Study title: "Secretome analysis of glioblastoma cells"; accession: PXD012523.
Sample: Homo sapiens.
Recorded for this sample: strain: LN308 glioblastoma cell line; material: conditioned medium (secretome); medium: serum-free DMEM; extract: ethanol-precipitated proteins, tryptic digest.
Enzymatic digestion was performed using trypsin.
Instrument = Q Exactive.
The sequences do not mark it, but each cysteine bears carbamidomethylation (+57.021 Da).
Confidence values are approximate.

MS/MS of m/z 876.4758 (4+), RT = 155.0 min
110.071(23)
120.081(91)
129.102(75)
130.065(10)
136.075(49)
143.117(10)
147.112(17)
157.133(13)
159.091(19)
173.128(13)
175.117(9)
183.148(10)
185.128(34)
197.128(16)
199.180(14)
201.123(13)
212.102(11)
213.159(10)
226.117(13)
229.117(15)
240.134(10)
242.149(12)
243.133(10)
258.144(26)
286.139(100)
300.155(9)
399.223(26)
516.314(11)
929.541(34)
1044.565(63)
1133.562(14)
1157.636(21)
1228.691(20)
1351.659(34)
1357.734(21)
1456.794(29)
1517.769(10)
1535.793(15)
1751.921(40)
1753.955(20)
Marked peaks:
ion	m/z
y_1+ +K	147.112
y_5+	516.314
y_9+	929.541
y_10+ +N[+0.9840]	1044.565
y_11+ +L	1157.636
y_12+ +A	1228.691
y_13+ +E	1357.734
y_14+ +V	1456.794
b_3+ +DGL	286.139
b_4+ +I	399.223
y_1-H2O+	129.102
a_3+	258.144
internal-AL-CO	157.133
internal-AL	185.128
internal-VE-CO	201.123
internal-GPG	212.102
internal-IV	213.159
internal-VE	229.117
internal-VAA	242.149
internal-VEA	300.155
Imm-F	120.081
Leading candidate: DGLILTSRGPGTSFEFALAIVEALN[+0.9840]GKEVAAQVK (0.90)
Monoisotopic mass: 3501.8719 Da; Mass error: +0.6 ppm; Intensity explained: 66%; Bonds covered: 10 of 33; Species: Homo sapiens